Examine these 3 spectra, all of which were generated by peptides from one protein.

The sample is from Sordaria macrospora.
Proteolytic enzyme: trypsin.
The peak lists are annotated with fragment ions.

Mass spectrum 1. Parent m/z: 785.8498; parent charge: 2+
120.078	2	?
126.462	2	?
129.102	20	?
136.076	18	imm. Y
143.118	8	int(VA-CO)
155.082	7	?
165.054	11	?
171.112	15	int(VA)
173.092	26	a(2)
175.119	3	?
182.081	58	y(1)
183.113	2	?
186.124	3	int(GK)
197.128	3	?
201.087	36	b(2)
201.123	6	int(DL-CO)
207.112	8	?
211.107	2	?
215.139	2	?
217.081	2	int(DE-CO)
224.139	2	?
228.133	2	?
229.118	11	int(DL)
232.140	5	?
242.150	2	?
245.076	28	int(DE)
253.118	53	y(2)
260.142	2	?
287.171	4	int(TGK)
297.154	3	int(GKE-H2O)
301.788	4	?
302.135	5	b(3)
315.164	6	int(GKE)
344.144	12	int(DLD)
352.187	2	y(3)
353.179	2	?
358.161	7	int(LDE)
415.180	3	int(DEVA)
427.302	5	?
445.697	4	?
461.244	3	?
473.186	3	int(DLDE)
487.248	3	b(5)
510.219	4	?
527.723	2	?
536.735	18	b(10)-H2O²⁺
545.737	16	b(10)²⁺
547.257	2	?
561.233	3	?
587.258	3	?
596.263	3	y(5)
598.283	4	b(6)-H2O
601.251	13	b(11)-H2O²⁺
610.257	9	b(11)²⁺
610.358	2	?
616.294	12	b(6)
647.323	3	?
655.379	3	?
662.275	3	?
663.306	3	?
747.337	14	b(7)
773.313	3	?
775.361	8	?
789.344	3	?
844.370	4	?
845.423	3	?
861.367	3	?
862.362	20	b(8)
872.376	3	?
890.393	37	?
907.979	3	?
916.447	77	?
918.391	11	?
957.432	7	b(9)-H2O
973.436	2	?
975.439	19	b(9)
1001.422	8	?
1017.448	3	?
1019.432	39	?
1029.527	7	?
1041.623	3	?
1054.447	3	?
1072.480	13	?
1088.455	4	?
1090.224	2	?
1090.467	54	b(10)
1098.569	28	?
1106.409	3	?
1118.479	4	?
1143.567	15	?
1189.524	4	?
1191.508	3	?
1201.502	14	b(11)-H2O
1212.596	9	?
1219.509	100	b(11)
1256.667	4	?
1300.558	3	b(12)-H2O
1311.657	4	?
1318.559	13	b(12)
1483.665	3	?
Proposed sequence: AETGKEMDLDEVAY
Match confidence: 0.99

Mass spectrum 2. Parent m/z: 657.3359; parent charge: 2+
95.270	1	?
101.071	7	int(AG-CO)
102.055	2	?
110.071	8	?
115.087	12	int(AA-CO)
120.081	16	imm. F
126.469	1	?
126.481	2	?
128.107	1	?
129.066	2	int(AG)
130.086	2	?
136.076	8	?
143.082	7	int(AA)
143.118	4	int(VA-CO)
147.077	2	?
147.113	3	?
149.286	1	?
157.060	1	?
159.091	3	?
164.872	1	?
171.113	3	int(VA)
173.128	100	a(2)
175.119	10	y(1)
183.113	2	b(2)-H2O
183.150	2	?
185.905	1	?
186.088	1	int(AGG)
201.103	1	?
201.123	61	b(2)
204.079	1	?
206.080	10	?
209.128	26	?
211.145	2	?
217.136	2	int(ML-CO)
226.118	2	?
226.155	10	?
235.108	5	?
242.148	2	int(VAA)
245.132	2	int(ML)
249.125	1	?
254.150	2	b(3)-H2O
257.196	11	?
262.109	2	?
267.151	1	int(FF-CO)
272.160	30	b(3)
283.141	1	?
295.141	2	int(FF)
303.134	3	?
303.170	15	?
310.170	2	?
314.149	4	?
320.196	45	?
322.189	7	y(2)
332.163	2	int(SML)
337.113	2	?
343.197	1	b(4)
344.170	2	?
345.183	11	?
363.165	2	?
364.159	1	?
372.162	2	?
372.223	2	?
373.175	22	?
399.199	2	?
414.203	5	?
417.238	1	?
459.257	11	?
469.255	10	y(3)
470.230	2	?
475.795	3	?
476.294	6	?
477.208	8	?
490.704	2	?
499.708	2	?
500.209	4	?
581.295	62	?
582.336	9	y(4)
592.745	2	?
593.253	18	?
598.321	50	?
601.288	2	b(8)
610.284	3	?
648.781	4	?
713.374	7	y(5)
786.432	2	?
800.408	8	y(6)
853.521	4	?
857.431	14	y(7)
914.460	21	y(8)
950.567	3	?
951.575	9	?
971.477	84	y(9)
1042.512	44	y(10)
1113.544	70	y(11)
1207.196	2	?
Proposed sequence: TVAAGGGSMLFFR
Match confidence: 0.99

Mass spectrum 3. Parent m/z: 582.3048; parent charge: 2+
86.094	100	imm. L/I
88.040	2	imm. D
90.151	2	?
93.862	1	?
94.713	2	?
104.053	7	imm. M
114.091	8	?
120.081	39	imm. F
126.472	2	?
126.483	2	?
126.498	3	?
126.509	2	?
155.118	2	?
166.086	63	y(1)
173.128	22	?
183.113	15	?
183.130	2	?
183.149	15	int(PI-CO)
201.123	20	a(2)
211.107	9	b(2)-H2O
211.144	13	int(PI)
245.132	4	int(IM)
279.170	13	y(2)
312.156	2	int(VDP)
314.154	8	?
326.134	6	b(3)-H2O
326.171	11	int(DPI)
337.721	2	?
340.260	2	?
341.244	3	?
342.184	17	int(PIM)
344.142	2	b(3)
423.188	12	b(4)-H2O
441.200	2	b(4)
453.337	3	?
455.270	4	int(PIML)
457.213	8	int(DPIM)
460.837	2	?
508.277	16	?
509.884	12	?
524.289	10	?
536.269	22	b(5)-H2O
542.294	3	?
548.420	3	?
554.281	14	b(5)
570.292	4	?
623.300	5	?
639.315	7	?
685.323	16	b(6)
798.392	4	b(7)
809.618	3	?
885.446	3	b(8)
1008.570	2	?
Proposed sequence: EVDPIMLSIF
Match confidence: 0.99

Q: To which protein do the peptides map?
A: 5-oxoprolinase (SMACR_03136, A0A8S8ZXX1).

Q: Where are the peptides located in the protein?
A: TVAAGGGSMLFFR (382-394), AETGKEMDLDEVAY (467-480), EVDPIMLSIF (774-783).

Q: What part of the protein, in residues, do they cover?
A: Covered residues: 37/1364 (3%).